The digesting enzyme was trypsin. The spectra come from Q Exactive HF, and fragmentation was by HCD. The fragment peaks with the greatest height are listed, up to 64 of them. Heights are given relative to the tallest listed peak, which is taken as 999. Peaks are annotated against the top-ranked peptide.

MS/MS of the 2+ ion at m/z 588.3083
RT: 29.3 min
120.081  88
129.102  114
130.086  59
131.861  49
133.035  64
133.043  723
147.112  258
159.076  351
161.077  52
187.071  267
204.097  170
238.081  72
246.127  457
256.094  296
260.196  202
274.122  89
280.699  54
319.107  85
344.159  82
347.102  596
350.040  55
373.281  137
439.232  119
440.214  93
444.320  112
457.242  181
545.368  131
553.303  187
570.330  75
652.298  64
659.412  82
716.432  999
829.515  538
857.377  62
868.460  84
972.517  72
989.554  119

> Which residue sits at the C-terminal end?
Lysine (K).

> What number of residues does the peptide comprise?
Residue count: 11.

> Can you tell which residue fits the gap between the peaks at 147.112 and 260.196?
The spacing of 113.084 matches leucine or isoleucine (L/I), whose residue mass is 113.084.

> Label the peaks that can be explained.
147.112 [y1+ +K] | 260.196 [y2+ +L] | 373.281 [y3+ +L] | 444.320 [y4+ +A] | 545.368 [y5+ +T] | 659.412 [y6+ +N] | 716.432 [y7+ +G] | 829.515 [y8+ +L] | 989.554 [y9+ +C[Carbamidomethyl]] | 187.071 [b2+ +DA] | 347.102 [b3+ +C[Carbamidomethyl]] | 129.102 [y1-H2O+] | 130.086 [y1-NH3+] | 972.517 [y9-NH3+] | 159.076 [a2+] | 319.107 [a3+] | 246.127 [C[Carbamidomethyl]L-CO internal] | 274.122 [C[Carbamidomethyl]L internal] | 344.159 [GNTA internal] | 133.043 [C(cam) immonium]

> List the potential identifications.
DAC[Carbamidomethyl]LGNTALLK [secure]

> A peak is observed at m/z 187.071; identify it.
m/z 187.071 is identified as b2+, representing the first 2 residues (DA), charge 1+.

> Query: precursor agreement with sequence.
The error is +0.4 ppm relative to the theoretical m/z of 588.3081.